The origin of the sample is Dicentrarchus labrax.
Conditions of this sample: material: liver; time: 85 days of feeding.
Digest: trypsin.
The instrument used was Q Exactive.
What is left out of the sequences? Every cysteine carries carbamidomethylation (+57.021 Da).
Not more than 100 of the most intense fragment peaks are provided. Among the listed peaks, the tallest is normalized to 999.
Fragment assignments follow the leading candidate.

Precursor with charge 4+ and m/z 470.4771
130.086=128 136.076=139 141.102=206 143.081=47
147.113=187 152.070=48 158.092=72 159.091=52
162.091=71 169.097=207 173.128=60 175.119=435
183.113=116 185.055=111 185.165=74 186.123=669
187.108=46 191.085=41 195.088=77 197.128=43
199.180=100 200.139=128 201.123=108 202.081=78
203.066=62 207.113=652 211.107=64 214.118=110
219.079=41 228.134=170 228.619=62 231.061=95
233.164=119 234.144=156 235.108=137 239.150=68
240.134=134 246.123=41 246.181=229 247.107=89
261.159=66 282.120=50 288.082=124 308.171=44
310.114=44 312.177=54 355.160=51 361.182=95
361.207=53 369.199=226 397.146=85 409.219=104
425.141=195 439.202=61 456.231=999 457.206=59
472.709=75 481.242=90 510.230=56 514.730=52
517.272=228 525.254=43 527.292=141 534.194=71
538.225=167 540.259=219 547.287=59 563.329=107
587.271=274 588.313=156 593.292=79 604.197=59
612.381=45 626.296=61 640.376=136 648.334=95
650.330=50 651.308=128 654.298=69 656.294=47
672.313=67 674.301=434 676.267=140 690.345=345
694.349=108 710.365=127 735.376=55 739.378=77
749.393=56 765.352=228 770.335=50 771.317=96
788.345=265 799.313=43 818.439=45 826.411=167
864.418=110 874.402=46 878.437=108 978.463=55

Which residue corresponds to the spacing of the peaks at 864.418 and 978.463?
A gap of 114.045 fits asparagine (N), residue mass 114.043.

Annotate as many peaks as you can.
[(175.119, "y1"), (312.177, "y2"), (369.199, "y3"), (456.231, "y4"), (228.619, "y4(2+)"), (587.271, "y5"), (674.301, "y6"), (788.345, "y7"), (214.118, "b2"), (864.418, "b8"), (978.463, "b9"), (158.092, "y1-17"), (439.202, "y4-17"), (656.294, "y6-18"), (770.335, "y7-18"), (771.317, "y7-17"), (186.123, "a2"), (282.120, "internal SGH"), (288.082, "internal DDG"), (308.171, "internal GHI"), (310.114, "internal DGH"), (425.141, "internal DDGH")]

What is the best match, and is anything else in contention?
NVDDGHIININSMSGHR (confident, 99%)

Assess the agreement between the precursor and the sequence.
The calculated m/z equals 470.4773; accordingly, the error equals -0.5 ppm.